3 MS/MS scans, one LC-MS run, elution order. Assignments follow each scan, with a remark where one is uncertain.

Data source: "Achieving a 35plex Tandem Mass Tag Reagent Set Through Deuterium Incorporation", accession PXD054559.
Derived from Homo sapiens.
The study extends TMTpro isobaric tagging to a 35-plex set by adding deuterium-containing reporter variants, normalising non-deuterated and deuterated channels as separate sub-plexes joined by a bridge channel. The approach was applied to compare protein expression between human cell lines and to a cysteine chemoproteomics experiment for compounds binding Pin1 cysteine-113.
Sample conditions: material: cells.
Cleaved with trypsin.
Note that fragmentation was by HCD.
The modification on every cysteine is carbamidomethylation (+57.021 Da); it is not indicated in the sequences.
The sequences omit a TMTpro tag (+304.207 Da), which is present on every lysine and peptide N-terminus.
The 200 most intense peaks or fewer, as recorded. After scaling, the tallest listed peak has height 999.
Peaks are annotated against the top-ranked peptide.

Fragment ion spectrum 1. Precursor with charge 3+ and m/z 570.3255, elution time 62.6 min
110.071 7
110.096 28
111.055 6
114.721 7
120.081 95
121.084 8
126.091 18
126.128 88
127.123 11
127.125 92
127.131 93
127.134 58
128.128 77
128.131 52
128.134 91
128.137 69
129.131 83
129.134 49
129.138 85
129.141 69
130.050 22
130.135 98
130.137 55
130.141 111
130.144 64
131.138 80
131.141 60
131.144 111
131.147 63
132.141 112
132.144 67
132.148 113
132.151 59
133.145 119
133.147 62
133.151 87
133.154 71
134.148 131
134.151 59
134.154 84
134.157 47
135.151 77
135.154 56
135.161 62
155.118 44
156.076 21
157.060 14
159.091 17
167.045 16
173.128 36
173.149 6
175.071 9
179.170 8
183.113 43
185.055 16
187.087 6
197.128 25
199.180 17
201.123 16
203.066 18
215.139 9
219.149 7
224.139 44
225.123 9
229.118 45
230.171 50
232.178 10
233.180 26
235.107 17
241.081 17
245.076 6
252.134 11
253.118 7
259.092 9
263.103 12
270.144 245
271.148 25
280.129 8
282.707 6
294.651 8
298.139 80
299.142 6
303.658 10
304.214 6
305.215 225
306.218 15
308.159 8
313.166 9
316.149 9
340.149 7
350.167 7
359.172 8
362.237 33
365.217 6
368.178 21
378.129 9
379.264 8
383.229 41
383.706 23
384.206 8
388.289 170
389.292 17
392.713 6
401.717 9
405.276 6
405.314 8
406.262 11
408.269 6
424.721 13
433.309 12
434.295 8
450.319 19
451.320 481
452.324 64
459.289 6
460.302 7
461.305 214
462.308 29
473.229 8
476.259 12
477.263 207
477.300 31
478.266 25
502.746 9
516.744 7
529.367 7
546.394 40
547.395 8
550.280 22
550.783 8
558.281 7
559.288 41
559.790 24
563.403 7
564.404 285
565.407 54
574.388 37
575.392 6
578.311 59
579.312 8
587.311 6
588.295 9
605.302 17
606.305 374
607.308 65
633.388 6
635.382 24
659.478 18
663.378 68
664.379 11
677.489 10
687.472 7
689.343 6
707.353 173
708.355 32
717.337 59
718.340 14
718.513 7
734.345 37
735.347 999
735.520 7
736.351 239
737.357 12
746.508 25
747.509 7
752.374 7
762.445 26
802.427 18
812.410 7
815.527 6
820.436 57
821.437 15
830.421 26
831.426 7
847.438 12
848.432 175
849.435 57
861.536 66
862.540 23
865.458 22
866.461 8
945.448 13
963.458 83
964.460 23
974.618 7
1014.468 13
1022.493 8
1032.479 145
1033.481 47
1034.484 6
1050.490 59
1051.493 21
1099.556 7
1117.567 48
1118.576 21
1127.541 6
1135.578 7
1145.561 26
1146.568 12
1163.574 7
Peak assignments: none made
Possible peptides: no peptide assigned

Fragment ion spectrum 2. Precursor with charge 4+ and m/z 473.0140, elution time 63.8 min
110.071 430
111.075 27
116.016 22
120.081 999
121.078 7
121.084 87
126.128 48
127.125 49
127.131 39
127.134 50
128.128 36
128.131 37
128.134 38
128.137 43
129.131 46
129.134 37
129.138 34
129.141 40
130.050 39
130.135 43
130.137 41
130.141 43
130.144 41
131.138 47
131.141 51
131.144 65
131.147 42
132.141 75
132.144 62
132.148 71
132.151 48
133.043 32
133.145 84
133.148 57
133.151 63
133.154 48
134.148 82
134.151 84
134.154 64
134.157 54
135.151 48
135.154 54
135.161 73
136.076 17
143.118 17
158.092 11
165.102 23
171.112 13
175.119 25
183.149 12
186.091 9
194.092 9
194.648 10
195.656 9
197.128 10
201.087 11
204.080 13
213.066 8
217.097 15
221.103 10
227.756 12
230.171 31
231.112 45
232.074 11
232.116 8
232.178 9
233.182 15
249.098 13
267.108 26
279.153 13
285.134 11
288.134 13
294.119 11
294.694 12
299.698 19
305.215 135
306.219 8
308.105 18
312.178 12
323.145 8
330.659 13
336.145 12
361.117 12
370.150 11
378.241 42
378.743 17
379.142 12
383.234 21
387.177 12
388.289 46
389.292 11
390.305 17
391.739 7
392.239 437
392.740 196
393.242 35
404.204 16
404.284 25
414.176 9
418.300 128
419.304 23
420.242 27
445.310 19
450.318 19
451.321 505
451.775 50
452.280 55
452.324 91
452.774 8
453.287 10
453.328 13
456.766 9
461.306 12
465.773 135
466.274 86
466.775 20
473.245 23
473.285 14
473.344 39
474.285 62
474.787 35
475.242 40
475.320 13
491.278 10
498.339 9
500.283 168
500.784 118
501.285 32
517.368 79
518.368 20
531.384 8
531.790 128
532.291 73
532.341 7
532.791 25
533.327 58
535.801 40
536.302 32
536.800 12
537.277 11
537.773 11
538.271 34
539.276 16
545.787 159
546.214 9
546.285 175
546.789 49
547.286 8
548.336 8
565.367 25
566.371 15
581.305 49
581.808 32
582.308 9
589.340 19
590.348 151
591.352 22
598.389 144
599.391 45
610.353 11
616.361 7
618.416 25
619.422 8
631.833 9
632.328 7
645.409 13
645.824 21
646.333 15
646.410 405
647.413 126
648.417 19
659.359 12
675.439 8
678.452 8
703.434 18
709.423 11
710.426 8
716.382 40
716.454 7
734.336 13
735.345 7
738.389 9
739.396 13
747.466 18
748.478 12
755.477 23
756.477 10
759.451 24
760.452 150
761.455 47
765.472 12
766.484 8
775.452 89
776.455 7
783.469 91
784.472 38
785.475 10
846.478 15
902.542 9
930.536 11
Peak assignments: 120.081 [imm F], 451.321 [y1], 392.239 [b4++], 110.071 [imm H], 646.410 [b3], 392.740 [b4++ isotope], 546.285 [b6++ isotope], 545.787 [b6++], 598.389 [y2], 305.215 [tag ion], 465.773 [b5++], 418.300 [b1], 647.413 [b3 isotope], 452.324 [y1 isotope], 783.469 [b4], 121.084 [imm F isotope], 466.274 [b5++ isotope], 133.145 [tag reporter], 134.151 [tag reporter], 134.148 [tag reporter], 517.368 [b2], 132.141 [tag reporter], 135.161 [tag reporter], 132.148 [tag reporter], 131.144 [tag reporter], 134.154 [tag reporter], 133.151 [tag reporter], 132.144 [tag reporter], 133.148 [tag reporter], 134.157 [tag reporter], 135.154 [tag reporter], 131.141 [tag reporter], 127.134 [tag reporter], 546.789 [b6++ 2nd isotope], 127.125 [tag reporter], 581.305 [b7++], 132.151 [tag reporter], 133.154 [tag reporter], 135.151 [tag reporter], 126.128 [tag reporter], 131.138 [tag reporter], 129.131 [tag reporter], 599.391 [y2 isotope], 130.135 [tag reporter], 130.141 [tag reporter], 128.137 [tag reporter], 131.147 [tag reporter], 130.144 [tag reporter], 130.137 [tag reporter], 129.141 [tag reporter], 127.131 [tag reporter], 784.472 [b4 isotope], 128.134 [tag reporter], 128.131 [tag reporter], 129.134 [tag reporter], 128.128 [tag reporter], 393.242 [b4++ 2nd isotope], 129.138 [tag reporter], 133.043 [imm C(cam)], 581.808 [b7++ isotope], 111.075 [imm H isotope], 267.108 [int EH], 618.416 [a3], 419.304 [b1 isotope], 755.477 [a4], 383.234 [b4-H2O++], 645.824 [b8++], 518.368 [b2 isotope], 466.775 [b5++ 2nd isotope], 648.417 [b3 2nd isotope], 299.698 [y2++], 308.105 [int FC], 390.305 [a1], 204.080 [int CA-CO], 453.328 [y1 2nd isotope], 249.098 [int EH-H2O], 361.117 [int CAE], 379.142 [int FCA], 232.074 [int CA], 285.134 [int HF], 709.423 [y3-H2O], 201.087 [int AE], 930.536 [b5], 756.477 [a4 isotope], 785.475 [b4 2nd isotope], 414.176 [int EHF], 902.542 [a5], 582.308 [b7++ 2nd isotope], 456.766 [b5-H2O++], 710.426 [y3-H2O isotope], 306.219 [tag ion isotope], 619.422 [a3 isotope]
Possible peptides:
1. LVEHFCAEFK at M+1 99%
Calculated monoisotopic mass: 1887.0210 Da
Source protein: Heat shock protein 105 kDa (HSPH1, Q92598)
Species: Homo sapiens
Order not shown by the fragments: none

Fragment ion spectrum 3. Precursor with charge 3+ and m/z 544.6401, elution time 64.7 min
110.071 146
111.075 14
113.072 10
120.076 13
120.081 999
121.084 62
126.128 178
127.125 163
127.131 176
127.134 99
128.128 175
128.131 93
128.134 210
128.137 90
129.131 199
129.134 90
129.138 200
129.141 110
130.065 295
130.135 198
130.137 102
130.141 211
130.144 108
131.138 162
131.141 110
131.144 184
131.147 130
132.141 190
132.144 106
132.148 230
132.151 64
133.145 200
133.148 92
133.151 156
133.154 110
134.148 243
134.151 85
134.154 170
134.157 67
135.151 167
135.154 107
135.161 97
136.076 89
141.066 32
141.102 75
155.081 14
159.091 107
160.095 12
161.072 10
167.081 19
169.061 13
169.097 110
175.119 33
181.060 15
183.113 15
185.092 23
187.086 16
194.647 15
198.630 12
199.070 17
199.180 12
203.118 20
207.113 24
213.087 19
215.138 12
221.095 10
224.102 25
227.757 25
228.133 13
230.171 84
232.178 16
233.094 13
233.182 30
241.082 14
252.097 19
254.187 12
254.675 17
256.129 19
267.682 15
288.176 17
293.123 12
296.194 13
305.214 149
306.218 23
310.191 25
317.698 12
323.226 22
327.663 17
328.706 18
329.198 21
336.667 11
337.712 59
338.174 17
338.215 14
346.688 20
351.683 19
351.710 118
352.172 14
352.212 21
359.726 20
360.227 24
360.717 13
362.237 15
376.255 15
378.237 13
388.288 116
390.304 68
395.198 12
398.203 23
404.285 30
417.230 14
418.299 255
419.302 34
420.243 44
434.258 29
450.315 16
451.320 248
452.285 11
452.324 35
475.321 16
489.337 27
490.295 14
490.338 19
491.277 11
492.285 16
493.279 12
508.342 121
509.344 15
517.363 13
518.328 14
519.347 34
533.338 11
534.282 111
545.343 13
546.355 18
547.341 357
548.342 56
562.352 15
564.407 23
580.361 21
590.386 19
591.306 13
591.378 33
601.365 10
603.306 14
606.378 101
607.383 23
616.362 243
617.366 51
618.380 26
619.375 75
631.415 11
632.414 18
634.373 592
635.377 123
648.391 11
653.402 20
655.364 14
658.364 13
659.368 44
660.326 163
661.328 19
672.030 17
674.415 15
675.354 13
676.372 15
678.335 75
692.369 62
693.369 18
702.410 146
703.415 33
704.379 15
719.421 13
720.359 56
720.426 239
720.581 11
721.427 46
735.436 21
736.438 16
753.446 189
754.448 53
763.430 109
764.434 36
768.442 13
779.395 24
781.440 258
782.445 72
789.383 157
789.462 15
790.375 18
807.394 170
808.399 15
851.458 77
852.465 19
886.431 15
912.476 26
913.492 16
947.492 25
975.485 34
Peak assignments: 120.081 [imm F], 634.373 [b3], 547.341 [b2], 781.440 [b4], 418.299 [b1], 451.320 [y1], 134.148 [tag reporter], 616.362 [b3-H2O], 720.426 [y4], 132.148 [tag reporter], 130.141 [tag reporter], 128.134 [tag reporter], 133.145 [tag reporter], 129.138 [tag reporter], 129.131 [tag reporter], 130.135 [tag reporter], 132.141 [tag reporter], 753.446 [a4], 131.144 [tag reporter], 126.128 [tag reporter], 127.131 [tag reporter], 128.128 [tag reporter], 134.154 [tag reporter], 135.151 [tag reporter], 127.125 [tag reporter], 131.138 [tag reporter], 133.151 [tag reporter], 305.214 [tag ion], 702.410 [y4-H2O], 131.147 [tag reporter], 635.377 [b3 isotope], 508.342 [y2], 351.710 [y4-H2O++], 534.282 [y7-H2O++], 133.154 [tag reporter], 129.141 [tag reporter], 131.141 [tag reporter], 763.430 [b4-H2O], 130.144 [tag reporter], 135.154 [tag reporter], 132.144 [tag reporter], 130.137 [tag reporter], 606.378 [a3], 127.134 [tag reporter], 135.161 [tag reporter], 128.131 [tag reporter], 133.148 [tag reporter], 128.137 [tag reporter], 129.134 [tag reporter], 134.151 [tag reporter], 851.458 [y5], 782.445 [b4 isotope], 390.304 [a1], 134.157 [tag reporter], 132.151 [tag reporter], 121.084 [imm F isotope], 548.342 [b2 isotope], 754.448 [a4 isotope], 617.366 [b3-H2O isotope], 721.427 [y4 isotope], 764.434 [b4-H2O isotope], 452.324 [y1 isotope], 419.302 [b1 isotope], 519.347 [a2], 703.415 [y4-H2O isotope], 591.378 [y3], 141.066 [int T(-h2o)G], 912.476 [b5], 607.383 [a3 isotope], 306.218 [tag ion isotope], 185.092 [int ET(-h2o)-CO], 352.212 [y4-H2O++ isotope], 213.087 [int ET(-h2o)], 852.465 [y5 isotope], 254.675 [y2++], 509.344 [y2 isotope], 417.230 [y5-H2O++], 360.717 [y4++], 296.194 [y3++], 113.072 [int T(-h2o)G-CO]
Possible peptides:
1. LESFMET(-h2o)GK 75%
2. LESFME(-h2o)TGK 15%
Source protein: Interferon-inducible double-stranded RNA-dependent protein kinase activator A (PRKRA, O75569)
Species: Homo sapiens